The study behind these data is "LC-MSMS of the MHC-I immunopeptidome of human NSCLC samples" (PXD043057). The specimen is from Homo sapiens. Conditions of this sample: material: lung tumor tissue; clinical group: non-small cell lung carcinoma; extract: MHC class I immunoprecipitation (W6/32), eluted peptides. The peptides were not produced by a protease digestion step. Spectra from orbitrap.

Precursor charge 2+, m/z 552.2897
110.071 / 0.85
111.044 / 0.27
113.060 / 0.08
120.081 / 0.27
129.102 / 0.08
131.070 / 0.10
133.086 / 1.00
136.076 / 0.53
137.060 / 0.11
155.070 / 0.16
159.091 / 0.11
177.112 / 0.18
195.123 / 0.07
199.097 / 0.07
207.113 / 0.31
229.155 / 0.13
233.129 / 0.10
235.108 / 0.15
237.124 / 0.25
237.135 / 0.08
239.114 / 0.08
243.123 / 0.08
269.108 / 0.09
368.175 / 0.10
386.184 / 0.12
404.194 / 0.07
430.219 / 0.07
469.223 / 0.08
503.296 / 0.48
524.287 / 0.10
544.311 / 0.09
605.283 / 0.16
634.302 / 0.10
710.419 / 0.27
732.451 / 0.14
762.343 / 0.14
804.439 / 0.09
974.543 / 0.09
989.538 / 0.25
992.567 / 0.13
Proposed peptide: TYEPRDLPL
Certainty: 90%
Chemical formula: C50H78N12O16
Mass error: -0.9 ppm
Explained intensity: 17%
Backbone bonds with an ion: 3 of 8
Species: Homo sapiens
Observed mass: 1102.565 Da
Order not fixed by the main ion series: T1-E3, P4-D6, P8-L9
Peak assignments: 136.076 imm Y | 229.155 y2 | 237.124 a2 | 710.419 y6 | 762.343 b6